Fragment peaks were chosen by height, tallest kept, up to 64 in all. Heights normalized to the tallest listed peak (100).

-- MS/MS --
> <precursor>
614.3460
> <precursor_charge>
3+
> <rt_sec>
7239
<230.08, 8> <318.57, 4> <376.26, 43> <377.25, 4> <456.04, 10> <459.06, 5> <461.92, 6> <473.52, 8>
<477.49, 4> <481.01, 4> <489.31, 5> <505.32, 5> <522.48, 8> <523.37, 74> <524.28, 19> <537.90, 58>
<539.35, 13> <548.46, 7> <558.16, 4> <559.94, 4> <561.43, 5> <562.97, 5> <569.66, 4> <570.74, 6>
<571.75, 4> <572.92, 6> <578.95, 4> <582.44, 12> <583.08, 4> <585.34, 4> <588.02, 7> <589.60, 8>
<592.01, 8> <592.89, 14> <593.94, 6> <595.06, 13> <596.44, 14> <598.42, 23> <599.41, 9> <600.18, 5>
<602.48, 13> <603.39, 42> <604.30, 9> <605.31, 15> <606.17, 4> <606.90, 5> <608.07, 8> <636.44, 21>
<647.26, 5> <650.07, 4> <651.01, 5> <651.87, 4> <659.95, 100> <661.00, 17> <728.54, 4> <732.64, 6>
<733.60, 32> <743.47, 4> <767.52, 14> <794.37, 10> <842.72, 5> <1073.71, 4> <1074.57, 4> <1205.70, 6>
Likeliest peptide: (tmt)-TGTLTQNEMIFK(tmt) - 99%
Chemical formula: C76[13C]8H139N17[15N]2O24S | Theoretical neutral mass: 1840.0170 Da | Observed mass: 1840.016 Da
Labelled peaks:
659.95 → b10(2+)
523.37 → y2
537.90 → b8(2+)
376.26 → y1
603.39 → b9(2+)
733.60 → b11(2+)
636.44 → y3
524.28 → y2 isotope
767.52 → y4
602.48 → b4
1205.70 → b9
505.32 → y2-H2O
651.01 → b10-H2O(2+)
489.31 → b3
1074.57 → b8
377.25 → y1 isotope

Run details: Sampled organism(s): Homo sapiens. The protease here was trypsin. Data were collected with CID fragmentation on Orbitrap Fusion. Low-resolution MS/MS; allow 0.5 m/z on fragment masses.